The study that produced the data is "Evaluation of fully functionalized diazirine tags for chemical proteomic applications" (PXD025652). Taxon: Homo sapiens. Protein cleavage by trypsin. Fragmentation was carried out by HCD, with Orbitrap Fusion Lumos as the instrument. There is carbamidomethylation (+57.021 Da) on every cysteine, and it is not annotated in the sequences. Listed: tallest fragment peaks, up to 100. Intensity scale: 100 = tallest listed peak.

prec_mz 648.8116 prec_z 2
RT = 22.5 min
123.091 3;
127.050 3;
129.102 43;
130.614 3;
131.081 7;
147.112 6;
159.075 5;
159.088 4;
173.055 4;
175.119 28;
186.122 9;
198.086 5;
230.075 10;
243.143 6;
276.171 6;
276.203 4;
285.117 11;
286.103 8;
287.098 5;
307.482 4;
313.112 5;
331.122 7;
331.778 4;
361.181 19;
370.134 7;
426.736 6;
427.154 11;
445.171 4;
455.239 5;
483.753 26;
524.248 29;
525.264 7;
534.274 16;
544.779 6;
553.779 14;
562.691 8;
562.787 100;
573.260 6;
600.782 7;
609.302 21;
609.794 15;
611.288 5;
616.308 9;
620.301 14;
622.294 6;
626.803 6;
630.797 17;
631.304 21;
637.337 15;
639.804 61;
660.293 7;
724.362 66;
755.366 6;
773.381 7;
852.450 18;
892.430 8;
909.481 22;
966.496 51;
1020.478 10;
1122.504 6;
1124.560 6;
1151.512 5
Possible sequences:
1. GDGTGGKSIYGER (99%)
Mods: none
Formula: C53H85N17O21
Share of listed intensity explained: 71%
Cleavages seen: 11 of 12
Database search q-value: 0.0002
Protein: Peptidyl-prolyl cis-trans isomerase B (PPIB, P23284)
Location: 110-122
Species: Homo sapiens
Assigned peaks: 562.787 -> y11(2+), 724.362 -> y6, 639.804 -> parent-H2O(2+), 966.496 -> y9, 524.248 -> y4, 175.119 -> y1, 483.753 -> y9(2+), 909.481 -> y8, 361.181 -> y3, 852.450 -> y7, 534.274 -> y10(2+), 637.337 -> y5, 553.779 -> y11-H2O(2+), 620.301 -> y12(2+), 427.154 -> b6-H2O, 230.075 -> b3, 186.122 -> internal GK, 131.081 -> internal GT-CO, 660.293 -> b8, 370.134 -> b5-H2O, 331.122 -> b4, 773.381 -> b9, 525.264 -> y10-H2O(2+), 1124.560 -> y11, 1122.504 -> b12, 243.143 -> internal GGK, 426.736 -> y7(2+), 755.366 -> b9-H2O, 573.260 -> b7, 611.288 -> y12-H2O(2+), 159.075 -> internal GT, 313.112 -> b4-H2O, 455.239 -> y8(2+), 445.171 -> b6, 173.055 -> b2